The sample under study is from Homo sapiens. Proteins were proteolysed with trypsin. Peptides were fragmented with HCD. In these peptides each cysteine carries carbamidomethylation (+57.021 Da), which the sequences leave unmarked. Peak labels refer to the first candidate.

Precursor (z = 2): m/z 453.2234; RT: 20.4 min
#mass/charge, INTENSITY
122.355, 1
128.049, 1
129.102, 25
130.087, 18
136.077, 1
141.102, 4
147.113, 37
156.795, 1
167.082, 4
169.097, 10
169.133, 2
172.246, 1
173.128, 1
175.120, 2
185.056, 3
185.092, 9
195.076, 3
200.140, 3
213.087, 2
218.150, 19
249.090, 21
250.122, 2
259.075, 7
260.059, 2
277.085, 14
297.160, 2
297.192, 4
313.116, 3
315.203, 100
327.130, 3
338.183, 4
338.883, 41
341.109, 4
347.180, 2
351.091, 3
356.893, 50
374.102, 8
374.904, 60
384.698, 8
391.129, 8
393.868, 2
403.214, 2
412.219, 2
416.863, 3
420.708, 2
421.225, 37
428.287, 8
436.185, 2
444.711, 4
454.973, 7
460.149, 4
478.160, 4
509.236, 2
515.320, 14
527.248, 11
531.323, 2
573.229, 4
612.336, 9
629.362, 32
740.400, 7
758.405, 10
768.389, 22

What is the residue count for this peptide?
8 amino acid residues.

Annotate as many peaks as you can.
147.11 y1+ +K; 218.15 y2+ +A; 315.20 y3+ +P; 428.29 y4+ +L; 515.32 y5+ +S; 629.36 y6+ +N; 758.41 y7+ +E; 277.09 b2+ +M[Oxidation]E; 391.13 b3+ +N; 478.16 b4+ +S; 129.10 y1-H2O+; 130.09 y1-NH3+; 200.14 y2-H2O+; 297.19 y3-H2O+; 612.34 y6-NH3+; 740.40 y7-H2O+; 213.09 b2-CH4SO+; 259.08 b2-H2O+; 327.13 b3-CH4SO+; 374.10 b3-NH3+; 460.15 b4-H2O+; 527.25 b5-CH4SO+; 573.23 b5-H2O+; 249.09 a2+; 421.23 p-CH4SO++; 444.71 p-NH3++; 141.10 int. PA-CO; 169.10 int. PA; 412.22 int. NSLP

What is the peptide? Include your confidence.
M[Oxidation]ENSLPAK
Confidence in the match: 0.99
Next best: none

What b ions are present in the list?
b2, b3 and b4.

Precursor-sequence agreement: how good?
From the calculated m/z, 453.2235, an error of -0.2 ppm follows.

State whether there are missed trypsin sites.
None.